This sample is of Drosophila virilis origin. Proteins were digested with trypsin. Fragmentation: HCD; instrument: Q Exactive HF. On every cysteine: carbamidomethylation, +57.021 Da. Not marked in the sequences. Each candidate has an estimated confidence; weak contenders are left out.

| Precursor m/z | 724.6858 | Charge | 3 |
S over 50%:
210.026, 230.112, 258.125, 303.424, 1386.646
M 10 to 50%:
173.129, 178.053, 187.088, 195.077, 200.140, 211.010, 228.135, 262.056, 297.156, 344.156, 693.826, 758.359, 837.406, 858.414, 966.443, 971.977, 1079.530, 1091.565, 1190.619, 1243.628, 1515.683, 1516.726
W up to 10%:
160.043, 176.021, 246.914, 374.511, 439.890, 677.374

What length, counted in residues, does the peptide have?
18 residues.

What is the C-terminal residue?
K (lysine).

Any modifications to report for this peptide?
No modifications to list.

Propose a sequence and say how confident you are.
1. TQNLSIEGSYLECNYRPK - 0.99

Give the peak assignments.
230.11 → b2+
1386.65 → y11+
966.44 → y7+
858.41 → y14++
1515.68 → y12+
837.41 → y6+
758.36 → y12++
200.14 → internal NL-CO
971.98 → y16++
1079.53 → y8+
228.14 → internal NL
693.83 → y11++
344.16 → b3+
677.37 → y5+

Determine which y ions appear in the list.
y5, y6, y7, y8, y11, y12, y14 and y16.

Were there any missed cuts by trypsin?
There are none.

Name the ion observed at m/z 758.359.
m/z 758.359, ion y12++, the last 12 residues (EGSYLECNYRPK), charge 2+.